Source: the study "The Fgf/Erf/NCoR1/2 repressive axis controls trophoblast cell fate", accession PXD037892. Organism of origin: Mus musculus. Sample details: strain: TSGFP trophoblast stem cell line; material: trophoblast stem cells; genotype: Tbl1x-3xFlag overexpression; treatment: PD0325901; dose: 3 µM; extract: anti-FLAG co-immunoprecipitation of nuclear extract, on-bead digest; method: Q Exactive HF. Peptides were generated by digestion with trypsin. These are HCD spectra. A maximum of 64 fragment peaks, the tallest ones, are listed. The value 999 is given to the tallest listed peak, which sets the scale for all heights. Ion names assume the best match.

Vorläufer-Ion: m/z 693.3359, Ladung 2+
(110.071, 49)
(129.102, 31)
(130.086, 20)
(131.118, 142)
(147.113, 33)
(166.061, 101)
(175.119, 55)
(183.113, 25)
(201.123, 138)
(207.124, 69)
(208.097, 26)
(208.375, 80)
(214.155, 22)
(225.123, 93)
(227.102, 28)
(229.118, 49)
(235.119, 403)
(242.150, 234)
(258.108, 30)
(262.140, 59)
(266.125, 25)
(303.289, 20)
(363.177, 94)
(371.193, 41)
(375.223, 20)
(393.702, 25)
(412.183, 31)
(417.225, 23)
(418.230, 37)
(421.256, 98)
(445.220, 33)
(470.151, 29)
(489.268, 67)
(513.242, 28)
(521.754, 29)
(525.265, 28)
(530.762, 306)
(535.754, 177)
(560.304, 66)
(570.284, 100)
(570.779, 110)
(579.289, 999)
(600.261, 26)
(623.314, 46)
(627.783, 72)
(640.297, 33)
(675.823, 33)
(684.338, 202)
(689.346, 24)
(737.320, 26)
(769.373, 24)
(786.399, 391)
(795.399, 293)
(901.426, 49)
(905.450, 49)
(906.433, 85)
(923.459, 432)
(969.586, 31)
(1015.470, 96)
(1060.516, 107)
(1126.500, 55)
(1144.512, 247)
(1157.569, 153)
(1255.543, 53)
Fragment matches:
mz,ion
147.113,y1
262.140,y2
375.223,y3
489.268,y4
560.304,y5
689.346,y6
786.399,y7
393.702,y7^2+
901.426,y8
1015.470,y9
1144.512,y10
242.150,b2
371.193,b3
600.261,b5
129.102,y1-H2O
130.086,y1-NH3
769.373,y7-NH3
1126.500,y10-H2O
1255.543,y11-NH3
627.783,y11-H2O^2+
225.123,b2-NH3
214.155,a2
412.183,internal PEAN
525.265,internal PEANI
640.297,internal PEANID
Interpretation: IQENDPEANIDK
Confidence: strong, 90%
Theoretical neutral mass: 1384.6470 Da | Mass error: +7.4 ppm | Matched intensity: 28% | Bond coverage: 10 of 11 | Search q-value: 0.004 | Observed mass: 1384.657 Da | Order not fixed by the main ion series: I1-Q2